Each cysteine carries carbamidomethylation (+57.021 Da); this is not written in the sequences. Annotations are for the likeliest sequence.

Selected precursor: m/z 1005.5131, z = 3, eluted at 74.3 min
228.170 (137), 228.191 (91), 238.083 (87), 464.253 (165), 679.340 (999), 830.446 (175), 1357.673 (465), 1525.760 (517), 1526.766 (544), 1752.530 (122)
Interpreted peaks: 1357.673 y12, 679.340 y12++, 1525.760 y14, 830.446 b8, 464.253 b9++, 1526.766 y14 13C
Sequence: KGMDTLALPMVANFPAPPTEEASTAIWR
Match confidence: about even, 60%
Runners-up: another sequence or form (about even, 40%)

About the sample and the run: This sample is of Caulobacter vibrioides origin. Sample details: strain: NA1000 derivative; material: cells; extract: anti-FLAG co-immunoprecipitation after formaldehyde crosslinking. Proteins were subjected to digestion with trypsin. Acquired on Q Exactive Plus with HCD.